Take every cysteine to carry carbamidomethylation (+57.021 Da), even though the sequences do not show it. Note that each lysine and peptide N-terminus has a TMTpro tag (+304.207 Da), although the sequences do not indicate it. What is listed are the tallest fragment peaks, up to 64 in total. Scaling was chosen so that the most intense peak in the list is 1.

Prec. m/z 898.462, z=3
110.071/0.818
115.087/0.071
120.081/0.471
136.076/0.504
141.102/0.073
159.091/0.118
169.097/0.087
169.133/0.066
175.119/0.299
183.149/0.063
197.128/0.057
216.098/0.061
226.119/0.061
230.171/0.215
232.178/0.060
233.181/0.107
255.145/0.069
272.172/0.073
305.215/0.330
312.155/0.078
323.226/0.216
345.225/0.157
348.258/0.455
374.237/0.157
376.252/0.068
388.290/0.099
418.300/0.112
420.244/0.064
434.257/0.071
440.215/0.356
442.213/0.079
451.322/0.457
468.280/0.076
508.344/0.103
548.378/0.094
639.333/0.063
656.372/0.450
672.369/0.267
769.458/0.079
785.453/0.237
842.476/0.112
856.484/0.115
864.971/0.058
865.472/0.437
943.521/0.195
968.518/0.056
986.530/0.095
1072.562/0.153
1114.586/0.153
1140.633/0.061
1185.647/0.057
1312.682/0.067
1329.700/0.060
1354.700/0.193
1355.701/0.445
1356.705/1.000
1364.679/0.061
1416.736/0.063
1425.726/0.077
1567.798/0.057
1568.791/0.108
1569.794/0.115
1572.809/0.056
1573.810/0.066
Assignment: YGFLGGSQYSGSLESSIPVDVAR
Confidence: confident
Theoretical neutral mass: 2692.3669 Da
Bond coverage: 16 of 22
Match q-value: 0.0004
From protein: TBC1 domain family member 10B (TBC1D10B, Q4KMP7)
Position in protein: 307-329
Protein's organism: Homo sapiens
Measured neutral mass: 2692.364 Da
Residues the ladder does not order: G2-F3, G6-S7, G11-S12, P18-D20, V21-A22
Annotation: 175.119 = y1; 345.225 = y3; 656.372 = y6; 769.458 = y7; 856.484 = y8; 943.521 = y9; 1072.562 = y10; 1185.647 = y11; 1329.700 = y13; 1416.736 = y14; 468.280 = b1; 672.369 = b3; 785.453 = b4; 842.476 = b5; 986.530 = b7; 1114.586 = b8; 1364.679 = b10; 1312.682 = y13-NH3; 968.518 = b7-H2O; 312.155 = internal PVD; 120.081 = imm. F; 136.076 = imm. Y; 305.215 = intact tag

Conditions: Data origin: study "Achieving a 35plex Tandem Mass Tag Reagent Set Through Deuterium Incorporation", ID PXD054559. Sample organism: Homo sapiens. Sample details: material: cells. Proteins were cut into peptides with trypsin. The data were collected using HCD fragmentation.